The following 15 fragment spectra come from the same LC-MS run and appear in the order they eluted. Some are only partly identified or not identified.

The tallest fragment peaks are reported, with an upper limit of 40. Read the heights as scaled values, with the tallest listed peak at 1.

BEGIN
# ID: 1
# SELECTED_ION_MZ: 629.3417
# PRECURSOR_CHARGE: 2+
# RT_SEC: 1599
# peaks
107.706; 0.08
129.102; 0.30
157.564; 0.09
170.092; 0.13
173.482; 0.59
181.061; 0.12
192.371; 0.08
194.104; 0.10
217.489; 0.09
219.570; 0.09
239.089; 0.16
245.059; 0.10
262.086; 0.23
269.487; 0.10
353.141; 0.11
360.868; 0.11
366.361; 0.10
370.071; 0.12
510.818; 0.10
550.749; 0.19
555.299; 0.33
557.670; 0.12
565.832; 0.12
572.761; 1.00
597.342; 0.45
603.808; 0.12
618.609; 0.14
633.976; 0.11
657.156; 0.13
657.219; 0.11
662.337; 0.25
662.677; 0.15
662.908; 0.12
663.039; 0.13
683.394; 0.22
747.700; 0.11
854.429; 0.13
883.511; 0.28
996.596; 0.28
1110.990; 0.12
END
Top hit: NM[Oxidation]LSLKGHRSV
Conf.: probable, 90%
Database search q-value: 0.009 | Source protein: Phosphoserine aminotransferase (PSAT1, Q9Y617) | Position in protein: 328-338 | Neutral mass: 1256.669 Da | Residues whose order the peaks leave open: N1-M2, S4-L5, G7-V11
Fragment matches: 555.299 -> y5, 683.394 -> y6 +K, 883.511 -> y8 +SL, 996.596 -> y9 +L, 262.086 -> b2 +NM[Oxidation], 245.059 -> b2-NH3, 597.342 -> precursor-CH4SO 2+

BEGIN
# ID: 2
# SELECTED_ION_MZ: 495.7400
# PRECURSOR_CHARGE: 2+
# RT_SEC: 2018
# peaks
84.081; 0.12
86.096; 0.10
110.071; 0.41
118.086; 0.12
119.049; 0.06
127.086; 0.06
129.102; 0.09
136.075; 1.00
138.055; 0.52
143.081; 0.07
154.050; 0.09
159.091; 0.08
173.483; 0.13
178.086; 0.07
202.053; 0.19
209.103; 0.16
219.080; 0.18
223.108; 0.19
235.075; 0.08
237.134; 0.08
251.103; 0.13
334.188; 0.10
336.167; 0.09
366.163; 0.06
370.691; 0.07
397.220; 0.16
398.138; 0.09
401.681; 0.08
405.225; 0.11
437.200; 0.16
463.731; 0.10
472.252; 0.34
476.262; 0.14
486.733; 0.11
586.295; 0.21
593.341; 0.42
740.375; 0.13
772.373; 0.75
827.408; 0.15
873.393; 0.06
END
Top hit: YSM[Oxidation]PVHAAV
Conf.: confident, 99%
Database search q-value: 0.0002 | Source protein: Helicase-like transcription factor (HLTF, Q14527) | Position in protein: 195-203 | Neutral mass: 989.465 Da | Residues whose order the peaks leave open: P4-V5
Fragment matches: 118.086 -> y1 +V, 397.220 -> y4 +HAA, 593.341 -> y6 +PV, 740.375 -> y7 +M[Oxidation], 370.691 -> y7 2+, 827.408 -> y8 +S, 251.103 -> b2 +YS, 398.138 -> b3 +M[Oxidation], 366.163 -> b6 2+ +PVH, 401.681 -> b7 2+ +A, 873.393 -> b8 +A, 437.200 -> b8 2+, 223.108 -> a2, 486.733 -> precursor-H2O 2+, 143.081 -> internal AA, 209.103 -> internal HA, 235.075 -> internal SM[Oxidation], 237.134 -> internal VH, 334.188 -> internal PVH, 405.225 -> internal PVHA, 476.262 -> internal PVHAA, 110.071 -> imm. H, 136.075 -> imm. Y

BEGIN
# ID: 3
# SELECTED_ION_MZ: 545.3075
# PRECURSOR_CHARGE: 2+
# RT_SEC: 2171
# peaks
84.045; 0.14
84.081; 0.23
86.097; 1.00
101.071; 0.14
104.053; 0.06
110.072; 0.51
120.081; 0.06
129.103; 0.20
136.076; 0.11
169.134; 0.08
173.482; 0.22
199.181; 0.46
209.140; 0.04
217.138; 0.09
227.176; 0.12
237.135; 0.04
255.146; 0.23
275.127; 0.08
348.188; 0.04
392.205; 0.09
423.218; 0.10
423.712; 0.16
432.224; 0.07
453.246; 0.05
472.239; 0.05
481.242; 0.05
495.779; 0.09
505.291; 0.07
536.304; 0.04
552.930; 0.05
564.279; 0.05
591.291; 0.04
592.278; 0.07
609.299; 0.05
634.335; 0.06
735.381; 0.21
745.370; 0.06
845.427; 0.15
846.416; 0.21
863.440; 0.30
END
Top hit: LIQTELHHV
Conf.: confident, 99%
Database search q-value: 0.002 | Source protein: Rho guanine nucleotide exchange factor 2 (ARHGEF2, Q92974) | Position in protein: 243-251 | Neutral mass: 1088.600 Da | Residues whose order the peaks leave open: H8-V9
Fragment matches: 255.146 -> y2 +HV, 392.205 -> y3 +H, 505.291 -> y4 +L, 634.335 -> y5 +E, 735.381 -> y6 +T, 863.440 -> y7 +Q, 432.224 -> y7 2+, 227.176 -> b2 +LI, 237.135 -> y2-H2O, 845.427 -> y7-H2O, 846.416 -> y7-NH3, 423.218 -> y7-H2O 2+, 423.712 -> y7-NH3 2+, 199.181 -> a2, 536.304 -> precursor-H2O 2+, 275.127 -> internal HH, 472.239 -> internal IQTE, 481.242 -> internal TELH, 84.045 -> imm. E-H2O, 86.097 -> imm. L/I, 101.071 -> imm. Q, 110.072 -> imm. H

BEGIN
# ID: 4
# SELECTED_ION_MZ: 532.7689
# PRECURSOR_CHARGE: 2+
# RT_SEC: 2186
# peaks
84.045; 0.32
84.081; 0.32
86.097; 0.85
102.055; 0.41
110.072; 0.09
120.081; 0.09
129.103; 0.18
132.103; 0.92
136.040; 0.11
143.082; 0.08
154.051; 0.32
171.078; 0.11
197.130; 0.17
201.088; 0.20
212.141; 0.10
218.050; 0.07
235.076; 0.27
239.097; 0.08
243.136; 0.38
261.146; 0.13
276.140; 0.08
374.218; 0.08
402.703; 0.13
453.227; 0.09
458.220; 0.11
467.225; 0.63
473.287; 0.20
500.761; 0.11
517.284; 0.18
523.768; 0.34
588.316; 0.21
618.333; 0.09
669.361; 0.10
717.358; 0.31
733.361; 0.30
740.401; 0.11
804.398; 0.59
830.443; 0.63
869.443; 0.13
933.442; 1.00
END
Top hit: KM[Oxidation]LQTDAEL
Conf.: confident, 99%
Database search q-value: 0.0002 | Source protein: Probable E3 ubiquitin-protein ligase HERC3 (HERC3, Q15034) | Position in protein: 664-672 | Neutral mass: 1063.523 Da | Residues whose order the peaks leave open: K1-M2, L3-Q4
Fragment matches: 132.103 -> y1 +L, 261.146 -> y2 +E, 276.140 -> b2 +KM[Oxidation], 517.284 -> b4 +LQ, 618.333 -> b5 +T, 733.361 -> b6 +D, 804.398 -> b7 +A, 402.703 -> b7 2+, 933.442 -> b8 +E, 467.225 -> b8 2+, 243.136 -> y2-H2O, 212.141 -> b2-CH4SO, 669.361 -> b6-CH4SO, 740.401 -> b7-CH4SO, 869.443 -> b8-CH4SO, 458.220 -> b8-H2O 2+, 523.768 -> precursor-H2O 2+, 201.088 -> internal AE, 84.045 -> imm. E-H2O, 84.081 -> imm. K-NH3, 86.097 -> imm. L/I, 102.055 -> imm. E
Likely also present: SM[Oxidation]LEDVQRA (2+), giving 235.076 -> b2, 374.218 -> y3, 473.287 -> y4, 588.316 -> y5, 717.358 -> y6, 830.443 -> y7

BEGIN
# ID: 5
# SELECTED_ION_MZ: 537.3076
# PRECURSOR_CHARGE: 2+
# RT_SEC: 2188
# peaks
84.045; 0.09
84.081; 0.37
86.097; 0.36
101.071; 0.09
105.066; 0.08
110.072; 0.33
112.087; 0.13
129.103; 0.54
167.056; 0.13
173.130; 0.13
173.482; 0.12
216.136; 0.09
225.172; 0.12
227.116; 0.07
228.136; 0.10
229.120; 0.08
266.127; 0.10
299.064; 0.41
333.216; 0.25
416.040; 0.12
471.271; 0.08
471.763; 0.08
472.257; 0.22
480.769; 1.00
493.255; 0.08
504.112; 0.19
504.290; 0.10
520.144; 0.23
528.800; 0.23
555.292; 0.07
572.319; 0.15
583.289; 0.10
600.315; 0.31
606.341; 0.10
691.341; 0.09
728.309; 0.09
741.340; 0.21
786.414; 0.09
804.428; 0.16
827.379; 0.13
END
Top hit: no confident match
Neutral mass: 1072.601 Da

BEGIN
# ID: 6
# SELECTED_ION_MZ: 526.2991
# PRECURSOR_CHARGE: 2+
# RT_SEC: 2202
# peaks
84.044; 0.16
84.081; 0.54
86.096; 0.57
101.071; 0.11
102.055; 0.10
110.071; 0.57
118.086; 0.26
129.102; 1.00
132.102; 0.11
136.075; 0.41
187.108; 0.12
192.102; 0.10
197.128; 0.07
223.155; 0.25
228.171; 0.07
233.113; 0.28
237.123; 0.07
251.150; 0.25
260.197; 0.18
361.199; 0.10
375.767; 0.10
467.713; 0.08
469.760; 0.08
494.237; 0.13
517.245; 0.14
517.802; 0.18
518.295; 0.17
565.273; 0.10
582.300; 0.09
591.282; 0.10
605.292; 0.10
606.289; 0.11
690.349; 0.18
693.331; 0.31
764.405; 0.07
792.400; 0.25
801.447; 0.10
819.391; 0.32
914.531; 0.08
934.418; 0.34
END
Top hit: HLQDAQVKL
Conf.: confident, 99%
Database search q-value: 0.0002 | Source protein: Exportin-1 (XPO1, O14980) | Position in protein: 988-996 | Neutral mass: 1050.584 Da | Residues whose order the peaks leave open: Q3-D4
Fragment matches: 132.102 -> y1 +L, 260.197 -> y2 +K, 801.447 -> y7, 914.531 -> y8 +L, 251.150 -> b2 +HL, 494.237 -> b4 +QD, 565.273 -> b5 +A, 693.331 -> b6 +Q, 792.400 -> b7 +V, 361.199 -> b3-H2O, 223.155 -> a2, 764.405 -> a7, 84.044 -> imm. Q-NH3, 84.081 -> imm. K-NH3, 86.096 -> imm. L/I, 101.071 -> imm. Q, 110.071 -> imm. H
Likely also present: KLM[Oxidation]SDVEDV (2+), giving 118.086 -> y1, 233.113 -> y2, 591.282 -> b5, 690.349 -> b6, 819.391 -> b7, 934.418 -> b8

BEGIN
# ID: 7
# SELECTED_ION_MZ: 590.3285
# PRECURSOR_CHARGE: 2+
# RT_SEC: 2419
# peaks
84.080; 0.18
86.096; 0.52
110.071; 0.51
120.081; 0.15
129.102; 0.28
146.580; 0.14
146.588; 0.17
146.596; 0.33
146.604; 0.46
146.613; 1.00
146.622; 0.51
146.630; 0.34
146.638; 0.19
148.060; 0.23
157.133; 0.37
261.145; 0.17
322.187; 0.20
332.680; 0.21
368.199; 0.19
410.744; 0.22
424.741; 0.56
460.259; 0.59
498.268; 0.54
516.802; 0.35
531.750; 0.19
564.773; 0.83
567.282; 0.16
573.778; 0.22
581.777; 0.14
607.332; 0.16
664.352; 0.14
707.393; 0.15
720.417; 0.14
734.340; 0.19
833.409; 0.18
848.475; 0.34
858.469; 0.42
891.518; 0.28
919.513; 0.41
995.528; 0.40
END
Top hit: ALHERIQALE
Conf.: confident, 99%
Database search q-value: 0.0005 | Source protein: Golgin subfamily A member 3 (GOLGA3, Q08378) | Position in protein: 1039-1048 | Neutral mass: 1178.642 Da | Residues whose order the peaks leave open: A1-L2, E4-R5
Fragment matches: 148.060 -> y1 +E, 261.145 -> y2 +L, 858.469 -> y7, 995.528 -> y8 +H, 498.268 -> y8 2+, 322.187 -> b3 +ALH, 607.332 -> b5 +ER, 720.417 -> b6 +I, 848.475 -> b7 +Q, 424.741 -> b7 2+, 919.513 -> b8 +A, 460.259 -> b8 2+, 516.802 -> b9 2+ +L, 157.133 -> a2, 891.518 -> a8, 86.096 -> imm. L/I, 110.071 -> imm. H

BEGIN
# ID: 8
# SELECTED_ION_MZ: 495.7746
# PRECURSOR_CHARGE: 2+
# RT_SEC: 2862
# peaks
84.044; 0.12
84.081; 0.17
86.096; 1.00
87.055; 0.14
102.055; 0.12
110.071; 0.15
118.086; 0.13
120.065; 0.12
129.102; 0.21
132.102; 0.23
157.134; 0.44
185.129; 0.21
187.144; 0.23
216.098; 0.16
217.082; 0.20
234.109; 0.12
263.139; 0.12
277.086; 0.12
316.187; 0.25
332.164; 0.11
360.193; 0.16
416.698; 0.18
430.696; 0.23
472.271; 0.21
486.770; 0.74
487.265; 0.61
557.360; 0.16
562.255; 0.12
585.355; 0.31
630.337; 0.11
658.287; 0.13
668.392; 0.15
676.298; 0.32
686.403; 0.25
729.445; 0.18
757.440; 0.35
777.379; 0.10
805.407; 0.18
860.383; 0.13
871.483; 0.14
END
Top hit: RMLAITANT
Conf.: confident, 99%
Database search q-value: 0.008 | Source protein: Dynamin-like GTPase OPA1, mitochondrial (OPA1, O60313) | Position in protein: 885-893 | Neutral mass: 989.535 Da | Residues whose order the peaks leave open: R1-A4
Fragment matches: 120.065 -> y1 +T, 234.109 -> y2 +N, 472.271 -> b4, 585.355 -> b5 +I, 686.403 -> b6 +T, 757.440 -> b7 +A, 871.483 -> b8 +N, 102.055 -> y1-H2O, 216.098 -> y2-H2O, 217.082 -> y2-NH3, 668.392 -> b6-H2O, 557.360 -> a5, 729.445 -> a7, 486.770 -> precursor-H2O 2+, 487.265 -> precursor-NH3 2+, 86.096 -> imm. L/I, 87.055 -> imm. N
Likely also present: AIM[Oxidation]ETNPSI (2+), giving 132.102 -> y1, 185.129 -> b2, 316.187 -> y3, 332.164 -> b3, 562.255 -> b5, 676.298 -> b6, 860.383 -> b8

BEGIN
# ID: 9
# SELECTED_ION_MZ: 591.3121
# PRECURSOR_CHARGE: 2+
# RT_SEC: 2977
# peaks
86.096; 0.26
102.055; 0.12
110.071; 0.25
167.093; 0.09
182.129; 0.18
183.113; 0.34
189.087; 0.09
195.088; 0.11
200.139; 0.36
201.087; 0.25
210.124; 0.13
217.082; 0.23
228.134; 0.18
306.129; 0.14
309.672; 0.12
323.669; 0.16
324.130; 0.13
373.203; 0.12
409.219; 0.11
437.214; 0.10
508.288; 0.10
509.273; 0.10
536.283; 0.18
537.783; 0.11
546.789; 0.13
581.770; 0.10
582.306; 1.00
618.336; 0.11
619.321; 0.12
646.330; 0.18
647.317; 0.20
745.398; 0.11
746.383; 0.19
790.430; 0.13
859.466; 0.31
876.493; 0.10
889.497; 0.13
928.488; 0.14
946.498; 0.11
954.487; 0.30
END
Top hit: QVLEGHVLSEA
Conf.: probable, 90%
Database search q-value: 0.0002 | Source protein: Cytochrome P450 1B1 (CYP1B1, Q16678) | Position in protein: 164-174 | Neutral mass: 1180.610 Da | Residues whose order the peaks leave open: Q1-V2, L3-L8, S9-E10
Fragment matches: 306.129 -> y3 +SEA, 954.487 -> y9, 228.134 -> b2 +QV, 876.493 -> b8, 546.789 -> b10 2+ +SE, 201.087 -> y2-H2O, 210.124 -> b2-H2O, 509.273 -> b5-H2O, 646.330 -> b6-H2O, 647.317 -> b6-NH3, 323.669 -> b6-H2O 2+, 745.398 -> b7-H2O, 746.383 -> b7-NH3, 373.203 -> b7-H2O 2+, 859.466 -> b8-NH3, 946.498 -> b9-NH3, 537.783 -> b10-H2O 2+, 200.139 -> a2, 582.306 -> precursor-H2O 2+, 167.093 -> internal GH-CO, 189.087 -> internal SE-CO, 195.088 -> internal GH, 217.082 -> internal SE, 324.130 -> internal EGH, 437.214 -> internal LEGH, 86.096 -> imm. L/I, 102.055 -> imm. E, 110.071 -> imm. H

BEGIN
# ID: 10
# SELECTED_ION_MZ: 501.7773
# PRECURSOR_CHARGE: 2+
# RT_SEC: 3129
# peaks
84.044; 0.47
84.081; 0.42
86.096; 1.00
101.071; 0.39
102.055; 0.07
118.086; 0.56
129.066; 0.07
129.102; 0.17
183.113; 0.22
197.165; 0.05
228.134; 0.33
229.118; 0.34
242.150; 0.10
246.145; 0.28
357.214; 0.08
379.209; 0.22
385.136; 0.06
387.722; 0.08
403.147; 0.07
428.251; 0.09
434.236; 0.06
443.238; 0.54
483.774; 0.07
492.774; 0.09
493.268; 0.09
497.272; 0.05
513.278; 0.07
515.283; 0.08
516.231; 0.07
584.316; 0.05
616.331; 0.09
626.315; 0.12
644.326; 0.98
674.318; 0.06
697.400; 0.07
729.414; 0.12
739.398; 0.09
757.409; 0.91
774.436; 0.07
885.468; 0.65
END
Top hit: KLDASEIQV
Conf.: confident, 99%
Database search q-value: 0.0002 | Source protein: DNA-directed RNA polymerase III subunit RPC3 (POLR3C, Q9BUI4) | Position in protein: 508-516 | Neutral mass: 1001.540 Da | Residues whose order the peaks leave open: K1-D3
Fragment matches: 118.086 -> y1 +V, 246.145 -> y2 +Q, 357.214 -> b3 +KLD, 428.251 -> b4 +A, 515.283 -> b5 +S, 644.326 -> b6 +E, 757.409 -> b7 +I, 379.209 -> b7 2+, 885.468 -> b8 +Q, 443.238 -> b8 2+, 228.134 -> y2-H2O, 229.118 -> y2-NH3, 497.272 -> b5-H2O, 626.315 -> b6-H2O, 739.398 -> b7-H2O, 434.236 -> b8-H2O 2+, 616.331 -> a6, 729.414 -> a7, 492.774 -> precursor-H2O 2+, 493.268 -> precursor-NH3 2+, 242.150 -> internal IQ, 403.147 -> internal DASE, 84.044 -> imm. E-H2O, 84.081 -> imm. K-NH3, 86.096 -> imm. L/I, 101.071 -> imm. Q, 102.055 -> imm. E

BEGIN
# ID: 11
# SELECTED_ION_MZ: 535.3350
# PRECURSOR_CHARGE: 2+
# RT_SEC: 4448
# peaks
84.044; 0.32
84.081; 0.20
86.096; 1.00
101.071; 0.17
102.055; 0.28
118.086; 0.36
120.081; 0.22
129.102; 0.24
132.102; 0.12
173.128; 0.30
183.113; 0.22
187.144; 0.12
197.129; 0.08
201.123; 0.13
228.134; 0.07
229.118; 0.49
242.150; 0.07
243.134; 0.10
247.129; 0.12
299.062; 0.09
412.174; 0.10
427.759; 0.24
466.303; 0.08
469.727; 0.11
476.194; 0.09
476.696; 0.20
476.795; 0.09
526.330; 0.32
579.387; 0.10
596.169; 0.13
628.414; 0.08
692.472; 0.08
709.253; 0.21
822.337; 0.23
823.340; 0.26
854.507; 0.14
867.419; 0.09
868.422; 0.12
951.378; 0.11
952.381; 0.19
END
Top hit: QLKILLDQV
Conf.: probable, 90%
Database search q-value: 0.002 | Source protein: Mitochondrial import receptor subunit TOM70 (TOMM70, O94826) | Position in protein: 409-417 | Neutral mass: 1068.655 Da | Residues whose order the peaks leave open: Q1-L2, K3-Q8
Fragment matches: 118.086 -> y1 +V, 242.150 -> b2 +QL, 476.795 -> b8 2+, 228.134 -> y2-H2O, 229.118 -> y2-NH3, 466.303 -> b4-NH3, 579.387 -> b5-NH3, 692.472 -> b6-NH3, 101.071 -> a1, 526.330 -> precursor-H2O 2+, 84.044 -> imm. Q-NH3, 84.081 -> imm. K-NH3, 86.096 -> imm. L/I

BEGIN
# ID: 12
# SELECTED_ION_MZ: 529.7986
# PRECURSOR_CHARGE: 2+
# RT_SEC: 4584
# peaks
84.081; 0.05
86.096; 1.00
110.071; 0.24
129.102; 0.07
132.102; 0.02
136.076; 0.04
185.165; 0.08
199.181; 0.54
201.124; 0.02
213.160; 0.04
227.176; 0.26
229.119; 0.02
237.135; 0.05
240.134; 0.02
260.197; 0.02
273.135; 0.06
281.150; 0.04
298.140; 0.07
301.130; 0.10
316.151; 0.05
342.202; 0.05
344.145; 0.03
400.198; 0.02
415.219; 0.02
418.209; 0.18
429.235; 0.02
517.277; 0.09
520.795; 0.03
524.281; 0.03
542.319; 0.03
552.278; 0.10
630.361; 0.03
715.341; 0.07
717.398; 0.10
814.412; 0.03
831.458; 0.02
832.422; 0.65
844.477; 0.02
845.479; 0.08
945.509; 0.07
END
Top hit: LIDSLVHYV
Conf.: confident, 99%
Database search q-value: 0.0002 | Source protein: Plakophilin-2 (PKP2, Q99959) | Position in protein: 582-590 | Neutral mass: 1057.583 Da | Residues whose order the peaks leave open: Y8-V9
Fragment matches: 281.150 -> y2 +YV, 418.209 -> y3 +H, 517.277 -> y4 +V, 630.361 -> y5 +L, 717.398 -> y6 +S, 832.422 -> y7 +D, 945.509 -> y8 +I, 227.176 -> b2 +LI, 342.202 -> b3 +D, 429.235 -> b4 +S, 542.319 -> b5 +L, 400.198 -> y3-H2O, 814.412 -> y7-H2O, 199.181 -> a2, 520.795 -> precursor-H2O 2+, 185.165 -> internal LV-CO, 201.124 -> internal SL, 213.160 -> internal LV, 229.119 -> internal ID, 237.135 -> internal VH, 273.135 -> internal HY-CO, 298.140 -> internal IDS-H2O, 301.130 -> internal HY, 316.151 -> internal IDS, 415.219 -> internal DSLV, 86.096 -> imm. L/I, 110.071 -> imm. H, 136.076 -> imm. Y

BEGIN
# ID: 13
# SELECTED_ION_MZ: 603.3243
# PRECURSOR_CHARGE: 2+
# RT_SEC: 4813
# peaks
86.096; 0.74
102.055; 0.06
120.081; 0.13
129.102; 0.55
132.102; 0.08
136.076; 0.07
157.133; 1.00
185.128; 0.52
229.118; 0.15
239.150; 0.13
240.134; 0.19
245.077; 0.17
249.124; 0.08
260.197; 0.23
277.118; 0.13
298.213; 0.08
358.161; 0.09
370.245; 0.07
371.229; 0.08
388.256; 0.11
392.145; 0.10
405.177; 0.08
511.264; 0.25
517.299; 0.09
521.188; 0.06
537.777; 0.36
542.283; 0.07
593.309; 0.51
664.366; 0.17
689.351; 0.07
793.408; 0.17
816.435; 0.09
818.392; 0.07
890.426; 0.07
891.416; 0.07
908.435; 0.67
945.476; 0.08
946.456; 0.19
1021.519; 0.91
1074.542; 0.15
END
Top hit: AIIDEFEQKL
Conf.: confident, 99%
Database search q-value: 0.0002 | Source protein: Condensin complex subunit 1 (NCAPD2, Q15021) | Position in protein: 1280-1289 | Neutral mass: 1204.634 Da | Residues whose order the peaks leave open: A1-I2
Fragment matches: 132.102 -> y1 +L, 260.197 -> y2 +K, 388.256 -> y3 +Q, 517.299 -> y4 +E, 664.366 -> y5 +F, 793.408 -> y6 +E, 908.435 -> y7 +D, 1021.519 -> y8 +I, 511.264 -> y8 2+, 185.128 -> b2 +AI, 298.213 -> b3 +I, 542.283 -> b5 +DE, 689.351 -> b6 +F, 818.392 -> b7 +E, 946.456 -> b8 +Q, 1074.542 -> b9 +K, 537.777 -> b9 2+, 370.245 -> y3-H2O, 371.229 -> y3-NH3, 890.426 -> y7-H2O, 891.416 -> y7-NH3, 157.133 -> a2, 229.118 -> internal ID, 245.077 -> internal DE, 249.124 -> internal EF-CO, 277.118 -> internal EF, 358.161 -> internal IDE, 392.145 -> internal DEF, 405.177 -> internal FEQ, 521.188 -> internal DEFE, 86.096 -> imm. L/I, 102.055 -> imm. E, 120.081 -> imm. F

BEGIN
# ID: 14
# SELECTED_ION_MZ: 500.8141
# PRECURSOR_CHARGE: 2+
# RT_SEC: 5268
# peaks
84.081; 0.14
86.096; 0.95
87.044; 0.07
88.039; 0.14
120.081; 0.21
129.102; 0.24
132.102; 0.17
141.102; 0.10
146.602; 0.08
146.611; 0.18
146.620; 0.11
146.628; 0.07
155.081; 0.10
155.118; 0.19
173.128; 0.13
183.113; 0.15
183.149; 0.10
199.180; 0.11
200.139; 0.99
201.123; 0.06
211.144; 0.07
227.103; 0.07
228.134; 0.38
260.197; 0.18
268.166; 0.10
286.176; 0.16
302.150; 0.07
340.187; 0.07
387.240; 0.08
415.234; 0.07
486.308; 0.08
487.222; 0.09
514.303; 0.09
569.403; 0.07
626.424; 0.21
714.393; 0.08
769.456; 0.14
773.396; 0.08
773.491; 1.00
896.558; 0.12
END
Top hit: NIFGPLVKL
Conf.: confident, 99%
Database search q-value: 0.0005 | Source protein: Regulator of nonsense transcripts 1 (UPF1, Q92900) | Position in protein: 304-312 | Neutral mass: 999.614 Da | Residues whose order the peaks leave open: N1-I2, P5-V7
Fragment matches: 132.102 -> y1 +L, 260.197 -> y2 +K, 569.403 -> y5 +PLV, 626.424 -> y6 +G, 773.491 -> y7 +F, 228.134 -> b2 +NI, 200.139 -> a2, 155.081 -> internal GP, 183.149 -> internal PL-CO, 211.144 -> internal PL, 268.166 -> internal GPL, 302.150 -> internal FGP, 415.234 -> internal IFGP, 84.081 -> imm. K-NH3, 86.096 -> imm. L/I, 120.081 -> imm. F

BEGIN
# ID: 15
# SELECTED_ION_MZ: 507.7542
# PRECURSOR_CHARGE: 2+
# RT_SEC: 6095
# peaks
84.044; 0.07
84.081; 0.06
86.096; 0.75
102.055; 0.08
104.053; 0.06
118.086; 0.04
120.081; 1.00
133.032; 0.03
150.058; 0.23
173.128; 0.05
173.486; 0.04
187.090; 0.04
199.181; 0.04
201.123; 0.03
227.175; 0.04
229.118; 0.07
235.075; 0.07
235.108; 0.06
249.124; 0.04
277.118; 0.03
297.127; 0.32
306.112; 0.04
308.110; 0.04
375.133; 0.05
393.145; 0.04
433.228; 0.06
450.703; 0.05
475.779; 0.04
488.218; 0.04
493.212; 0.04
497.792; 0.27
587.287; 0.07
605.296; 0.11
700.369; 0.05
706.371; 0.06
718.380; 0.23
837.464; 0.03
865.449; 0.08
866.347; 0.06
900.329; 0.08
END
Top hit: SM[Oxidation]ASLVIFM
Conf.: confident, 99%
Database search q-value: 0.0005 | Source protein: E3 ubiquitin-protein ligase AMFR (AMFR, Q9UKV5) | Position in protein: 288-296 | Neutral mass: 1013.494 Da | Residues whose order the peaks leave open: S1-M2, L5-V6
Fragment matches: 150.058 -> y1 +M, 297.127 -> y2 +F, 235.075 -> b2 +SM[Oxidation], 306.112 -> b3 +A, 393.145 -> b4 +S, 605.296 -> b6 +LV, 718.380 -> b7 +I, 865.449 -> b8 +F, 375.133 -> b4-H2O, 488.218 -> b5-H2O, 587.287 -> b6-H2O, 700.369 -> b7-H2O, 173.128 -> internal SL-CO, 201.123 -> internal SL, 86.096 -> imm. L/I, 104.053 -> imm. M, 120.081 -> imm. F

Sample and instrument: The sample was taken from Homo sapiens. Recorded for this sample: run type: fraction series; strain: SK-N-MC expressing HLA-A*02:01; material: cells; health: Ewing sarcoma; treatment: interferon gamma; dose: 100 IU/mL; time: 24 h; extract: HLA class I peptides (bb7.2 immunoprecipitation); fraction: 6. Data were acquired on peptides that had not been treated with a protease. The peptide ions were fragmented by HCD; the mass spectrometer was Orbitrap Fusion.